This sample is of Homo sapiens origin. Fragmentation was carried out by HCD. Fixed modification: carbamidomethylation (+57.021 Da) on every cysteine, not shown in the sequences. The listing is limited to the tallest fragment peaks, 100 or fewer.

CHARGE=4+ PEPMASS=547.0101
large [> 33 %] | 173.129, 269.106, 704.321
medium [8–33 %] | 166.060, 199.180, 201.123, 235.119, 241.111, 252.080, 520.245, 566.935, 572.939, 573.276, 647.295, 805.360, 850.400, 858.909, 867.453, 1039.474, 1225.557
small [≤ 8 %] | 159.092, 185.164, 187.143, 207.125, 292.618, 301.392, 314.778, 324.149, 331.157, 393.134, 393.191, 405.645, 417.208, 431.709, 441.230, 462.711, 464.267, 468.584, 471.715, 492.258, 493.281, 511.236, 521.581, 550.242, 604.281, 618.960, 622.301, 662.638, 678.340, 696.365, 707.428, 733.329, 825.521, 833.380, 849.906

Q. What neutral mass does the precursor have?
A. First m/z − 1.00728, then × 4: 2184.011 Da.

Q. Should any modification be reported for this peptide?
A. Negative.

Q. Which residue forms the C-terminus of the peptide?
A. Arginine, i.e. R.

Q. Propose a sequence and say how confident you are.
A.
1. SIMHPGTHVWPHTGPTNCR: 0.99

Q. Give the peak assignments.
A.
m/z 159.092: imm W
m/z 173.129: a2
m/z 201.123: b2
m/z 235.119: b4^2
m/z 241.111: int(MH-28)
m/z 269.106: int(MH)
m/z 324.149: y5^2
m/z 393.191: int(HPGT)
m/z 462.711: y8-18^2
m/z 471.715: y8^2
m/z 492.258: int(PGTHV)
m/z 511.236: y9-18^2
m/z 520.245: y9^2
m/z 521.581: y13^3
m/z 550.242: y4
m/z 572.939: y15^3
m/z 573.276: y15^3 isotope
m/z 604.281: y10-18^2
m/z 622.301: b11^2
m/z 647.295: y5
m/z 678.340: int(PGTHVW)
m/z 704.321: y6
m/z 805.360: y7
m/z 849.906: y15-18^2
m/z 850.400: y15-17^2
m/z 858.909: y15^2
m/z 1039.474: y9
m/z 1225.557: y10

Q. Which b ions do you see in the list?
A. b2, b4 and b11.